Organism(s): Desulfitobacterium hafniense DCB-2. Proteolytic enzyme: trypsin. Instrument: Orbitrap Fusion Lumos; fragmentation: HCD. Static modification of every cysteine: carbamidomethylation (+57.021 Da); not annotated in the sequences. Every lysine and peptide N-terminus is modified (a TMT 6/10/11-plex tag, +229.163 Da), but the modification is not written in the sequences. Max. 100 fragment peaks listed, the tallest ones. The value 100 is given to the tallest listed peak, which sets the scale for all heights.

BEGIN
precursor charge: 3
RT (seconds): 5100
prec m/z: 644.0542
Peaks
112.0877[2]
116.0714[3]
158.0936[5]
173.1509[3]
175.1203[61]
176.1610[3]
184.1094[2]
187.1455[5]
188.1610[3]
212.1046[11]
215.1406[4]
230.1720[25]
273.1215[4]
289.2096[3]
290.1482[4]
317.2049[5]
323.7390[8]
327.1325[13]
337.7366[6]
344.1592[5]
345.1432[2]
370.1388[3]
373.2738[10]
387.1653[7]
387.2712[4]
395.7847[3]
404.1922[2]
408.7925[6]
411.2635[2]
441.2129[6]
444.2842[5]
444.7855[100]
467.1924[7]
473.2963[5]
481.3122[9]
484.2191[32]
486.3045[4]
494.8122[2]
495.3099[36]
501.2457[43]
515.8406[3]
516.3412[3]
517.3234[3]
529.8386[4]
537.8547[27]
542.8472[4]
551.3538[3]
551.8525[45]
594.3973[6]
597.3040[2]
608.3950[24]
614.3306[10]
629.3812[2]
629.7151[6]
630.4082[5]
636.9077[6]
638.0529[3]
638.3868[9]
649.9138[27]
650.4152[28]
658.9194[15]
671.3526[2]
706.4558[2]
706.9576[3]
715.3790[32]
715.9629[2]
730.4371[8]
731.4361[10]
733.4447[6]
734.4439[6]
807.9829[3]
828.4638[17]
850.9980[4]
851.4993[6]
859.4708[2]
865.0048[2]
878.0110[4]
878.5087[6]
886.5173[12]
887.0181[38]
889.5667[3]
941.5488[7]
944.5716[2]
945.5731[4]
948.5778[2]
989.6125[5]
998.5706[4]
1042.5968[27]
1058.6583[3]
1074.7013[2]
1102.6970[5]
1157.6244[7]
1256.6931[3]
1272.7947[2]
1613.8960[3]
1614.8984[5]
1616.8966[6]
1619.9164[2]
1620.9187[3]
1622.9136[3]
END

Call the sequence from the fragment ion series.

A precursor at m/z 644.0542 with charge 3+ means a neutral mass of 1929.141 Da.

Reading the y ions from the C-terminus, with water plus a proton (19.018) as the start:
y1 175.1203: +156.1025 = R
y2 290.1482: +115.0279 = D
y3 404.1922: +114.0440 = N
y4 501.2457: +97.0535 = P
y5 614.3306: +113.0849 = L/I
y6 715.3790: +101.0484 = T
y7 828.4638: +113.0848 = L/I
y8 941.5488: +113.0850 = L/I
y9 1042.5968: +101.0480 = T
y10 1157.6244: +115.0276 = D
y11 1256.6931: +99.0687 = V
End of the y ladder to MH+: 673.45 = possibly K(+229.16) + S, after taking off the terminal +229.16 (order not shown)

b ions in order from the N-terminus, measured from a proton (1.007):
b1 317.2049: +316.1976 = S with the terminal +229.16
b(n) 989.6125: +672.4076 = unidentified residues
b(n) 1102.6970: +113.0845 = L/I

Given the precursor mass, the b ion at 317.2049 and the y ion at 1256.6931 break bonds that are 357.26 apart: K(+229.16)

With a calculated mass of 1929.130 Da, SKVDTLITIPNDR is the matched peptide. The steps do not tell L from I, so the letters chosen there are not shown by the ladders.

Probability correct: 0.99
Labelled peaks: 112.09: imm. R-NH3, 158.09: y1-NH3, 175.12: y1, 184.11: internal PN-CO, 187.15: internal TL-CO, 212.10: internal PN, 215.14: internal TL, 230.17: cleaved tag, 273.12: y2-NH3, 289.21: a1, 290.15: y2, 317.20: b1, 327.13: internal PND, 337.74: b2++, 387.17: y3-NH3, 387.27: b3++, 404.19: y3, 444.79: b4++, 484.22: y4-NH3, 486.30: b5-H2O++, 495.31: b5++, 501.25: y4, 542.85: b6-H2O++, 551.85: b6++, 597.30: y5-NH3, 608.40: b7++, 614.33: y5, 638.05: precursor-H2O+++, 638.39: precursor-NH3+++, 649.91: b8-H2O++, 650.42: b8-H2O++ iso1, 658.92: b8++, 706.46: b9-H2O++, 706.96: b9-H2O++ iso1, 715.38: y6, 828.46: y7, 941.55: y8, 989.61: b5, 1042.60: y9, 1074.70: a6, 1102.70: b6, 1157.62: y10, 1256.69: y11